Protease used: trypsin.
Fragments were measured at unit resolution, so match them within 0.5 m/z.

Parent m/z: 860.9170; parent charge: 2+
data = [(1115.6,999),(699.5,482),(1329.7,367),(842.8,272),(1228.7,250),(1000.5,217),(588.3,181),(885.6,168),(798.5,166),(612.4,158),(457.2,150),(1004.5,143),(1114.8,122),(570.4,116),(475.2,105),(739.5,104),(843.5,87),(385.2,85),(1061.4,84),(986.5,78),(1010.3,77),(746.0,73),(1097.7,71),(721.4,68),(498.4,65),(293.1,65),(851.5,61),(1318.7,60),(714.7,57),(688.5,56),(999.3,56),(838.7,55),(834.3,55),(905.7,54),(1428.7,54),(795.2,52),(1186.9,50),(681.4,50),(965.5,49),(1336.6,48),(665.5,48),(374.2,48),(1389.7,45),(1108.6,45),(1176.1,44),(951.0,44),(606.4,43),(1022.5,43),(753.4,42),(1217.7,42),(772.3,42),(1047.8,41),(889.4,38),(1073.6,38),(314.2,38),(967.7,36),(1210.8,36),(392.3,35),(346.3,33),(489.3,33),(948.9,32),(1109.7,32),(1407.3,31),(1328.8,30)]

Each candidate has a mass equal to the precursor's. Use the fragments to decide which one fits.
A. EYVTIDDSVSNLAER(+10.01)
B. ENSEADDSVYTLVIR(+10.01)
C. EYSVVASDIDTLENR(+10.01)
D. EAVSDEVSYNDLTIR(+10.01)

EYVTIDDSVSNLAER(+10.01), choice A.

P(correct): 0.99
Matched peaks: y10+ = 1115.6, y6+ = 699.5, y12+ = 1329.7, y11+ = 1228.7, y9+ = 1000.5, b5-H2O+ = 588.3, y8+ = 885.6, y7+ = 798.5, y5+ = 612.4, b9-H2O+ = 1004.5, b4-H2O+ = 475.2, y3+ = 385.2, b6+ = 721.4, y4+ = 498.4, b2+ = 293.1, b12-H2O+ = 1318.7, y13+ = 1428.7, y6-H2O+ = 681.4, b12+ = 1336.6, y12++ = 665.5, b3-H2O+ = 374.2, b13-H2O+ = 1389.7, b5+ = 606.4, b9+ = 1022.5, y2+ = 314.2, b3+ = 392.3